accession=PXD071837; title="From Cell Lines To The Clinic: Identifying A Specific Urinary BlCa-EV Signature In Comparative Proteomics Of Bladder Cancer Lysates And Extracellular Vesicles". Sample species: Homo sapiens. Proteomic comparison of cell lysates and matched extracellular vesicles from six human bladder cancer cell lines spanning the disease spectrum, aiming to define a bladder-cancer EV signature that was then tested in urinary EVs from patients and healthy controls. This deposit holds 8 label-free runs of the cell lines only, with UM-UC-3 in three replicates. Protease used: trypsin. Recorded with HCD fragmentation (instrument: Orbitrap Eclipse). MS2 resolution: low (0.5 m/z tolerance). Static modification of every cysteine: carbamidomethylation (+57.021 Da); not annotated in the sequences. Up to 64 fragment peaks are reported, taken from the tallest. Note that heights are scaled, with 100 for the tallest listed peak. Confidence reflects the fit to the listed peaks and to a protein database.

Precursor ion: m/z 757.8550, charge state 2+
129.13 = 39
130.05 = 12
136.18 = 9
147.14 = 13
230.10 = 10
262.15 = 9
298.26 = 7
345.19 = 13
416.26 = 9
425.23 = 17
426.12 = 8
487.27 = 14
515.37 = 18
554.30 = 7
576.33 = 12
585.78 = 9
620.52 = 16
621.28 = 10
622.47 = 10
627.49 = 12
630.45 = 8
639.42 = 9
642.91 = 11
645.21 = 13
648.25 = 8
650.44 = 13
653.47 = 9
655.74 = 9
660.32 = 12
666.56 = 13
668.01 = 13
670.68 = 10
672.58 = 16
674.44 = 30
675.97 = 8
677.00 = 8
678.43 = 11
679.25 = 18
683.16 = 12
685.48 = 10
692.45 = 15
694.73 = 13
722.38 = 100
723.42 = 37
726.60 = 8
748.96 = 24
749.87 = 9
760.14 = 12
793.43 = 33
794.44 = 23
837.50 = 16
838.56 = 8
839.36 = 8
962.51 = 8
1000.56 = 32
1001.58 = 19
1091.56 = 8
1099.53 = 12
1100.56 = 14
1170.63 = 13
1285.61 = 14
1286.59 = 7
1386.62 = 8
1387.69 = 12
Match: KTDAVYDPAEYDK
Assignment confidence: near certain, 99%
Molecular formula: C67H99N15O25; Precursor mass error: +1.2 ppm; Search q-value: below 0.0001; Protein's organism: Homo sapiens
Annotation:
mz,ion
147.14,y1
262.15,y2
425.23,y3
554.30,y4
722.38,y6
837.50,y7
1000.56,y8
1099.53,y9
1170.63,y10
585.78,y10++
1285.61,y11
1386.62,y12
230.10,b2
345.19,b3
416.26,b4
515.37,b5
678.43,b6
793.43,b7
627.49,b11++
129.13,y1-H2O
660.32,b6-H2O
487.27,a5
650.44,a6
748.96,precursor-H2O++
136.18,Y immonium
723.42,y6 isotope
838.56,y7 isotope
1001.58,y8 isotope
1286.59,y11 isotope